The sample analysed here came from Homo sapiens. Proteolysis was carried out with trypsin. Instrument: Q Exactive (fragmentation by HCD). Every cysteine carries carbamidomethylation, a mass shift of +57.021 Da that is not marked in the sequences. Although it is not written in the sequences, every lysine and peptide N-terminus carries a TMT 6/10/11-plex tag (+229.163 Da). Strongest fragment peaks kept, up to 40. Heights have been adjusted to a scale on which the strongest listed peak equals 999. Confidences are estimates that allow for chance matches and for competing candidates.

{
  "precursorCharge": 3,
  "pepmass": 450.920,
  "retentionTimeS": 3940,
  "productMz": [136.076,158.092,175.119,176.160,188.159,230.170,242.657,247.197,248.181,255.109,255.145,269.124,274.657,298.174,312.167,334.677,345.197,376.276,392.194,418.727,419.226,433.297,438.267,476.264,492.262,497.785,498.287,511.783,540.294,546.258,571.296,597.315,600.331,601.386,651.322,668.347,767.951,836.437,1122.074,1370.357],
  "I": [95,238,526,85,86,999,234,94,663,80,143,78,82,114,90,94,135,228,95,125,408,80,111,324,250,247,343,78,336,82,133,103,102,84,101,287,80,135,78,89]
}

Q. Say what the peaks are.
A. 158.092 [y1-NH3] | 175.119 [y1] | 230.170 [intact tag] | 255.145 [y2-NH3] | 269.124 [internal PGN] | 298.174 [b3-NH3(2+)] | 312.167 [y3-NH3] | 334.677 [y7(2+)] | 476.264 [b7(2+)] | 498.287 [b2-NH3] | 511.783 [b8(2+)] | 540.294 [b9(2+)] | 571.296 [y6] | 651.322 [y7-NH3] | 668.347 [y7] | 836.437 [y9]

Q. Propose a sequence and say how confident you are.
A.
1. ERPAPGNAGPR (high)

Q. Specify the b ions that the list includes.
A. b7, b8 and b9.

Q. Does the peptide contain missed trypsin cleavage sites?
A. Zero missed sites.

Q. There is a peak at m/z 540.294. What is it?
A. The ion at m/z 540.294 is b9(2+), corresponding to the first 9 residues (ERPAPGNAG), charge 2+.